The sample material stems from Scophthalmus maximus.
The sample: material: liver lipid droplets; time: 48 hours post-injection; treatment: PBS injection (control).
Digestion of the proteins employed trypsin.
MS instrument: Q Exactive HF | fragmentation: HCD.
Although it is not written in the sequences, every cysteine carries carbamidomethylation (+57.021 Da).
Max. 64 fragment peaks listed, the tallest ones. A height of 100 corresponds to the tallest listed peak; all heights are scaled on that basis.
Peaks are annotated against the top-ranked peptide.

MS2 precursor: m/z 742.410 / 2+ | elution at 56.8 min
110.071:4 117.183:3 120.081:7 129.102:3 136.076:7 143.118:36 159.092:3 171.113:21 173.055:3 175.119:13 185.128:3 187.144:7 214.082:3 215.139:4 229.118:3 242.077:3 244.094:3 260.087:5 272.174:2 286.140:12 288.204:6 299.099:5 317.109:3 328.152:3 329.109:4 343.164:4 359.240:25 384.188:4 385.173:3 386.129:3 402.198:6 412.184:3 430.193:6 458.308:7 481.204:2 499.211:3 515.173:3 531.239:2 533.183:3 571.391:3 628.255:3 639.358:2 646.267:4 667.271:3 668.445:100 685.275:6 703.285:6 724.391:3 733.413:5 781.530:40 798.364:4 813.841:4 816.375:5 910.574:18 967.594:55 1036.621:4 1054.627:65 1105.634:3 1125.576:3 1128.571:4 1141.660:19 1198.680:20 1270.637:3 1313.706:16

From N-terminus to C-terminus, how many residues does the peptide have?
Residue count: 15.

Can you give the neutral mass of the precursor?
1482.805 Da [(m/z − 1.00728) × 2].

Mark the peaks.
175.119 y(1) +R, 288.204 y(2) +I, 359.240 y(3) +A, 458.308 y(4) +V, 571.391 y(5) +L, 668.445 y(6) +P, 781.530 y(7) +L, 910.574 y(8) +E, 967.594 y(9) +G, 1054.627 y(10) +S, 1141.660 y(11) +S, 1198.680 y(12) +G, 1313.706 y(13) +D, 171.113 b(2) +GL, 286.140 b(3) +D, 343.164 b(4) +G, 430.193 b(5) +S, 703.285 b(8) +SGE, 816.375 b(9) +L, 1125.576 b(12) +PLV, 1036.621 y(10)-H2O, 412.184 b(5)-H2O, 499.211 b(6)-H2O, 685.275 b(8)-H2O, 798.364 b(9)-H2O, 143.118 a(2), 402.198 a(5), 173.055 internal DG, 185.128 internal AI, 229.118 internal LD, 242.077 internal DGS-H2O, 260.087 internal DGS

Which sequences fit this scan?
#1 GLDGSSGELPLVAIR	high, 99%

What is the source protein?
Protein disulfide-isomerase (SMAX5B_005084, A0A2U9BVT4), residues 304 to 318 (other genes whose proteins hold it: 1).

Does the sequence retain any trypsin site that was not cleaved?
The peptide contains none.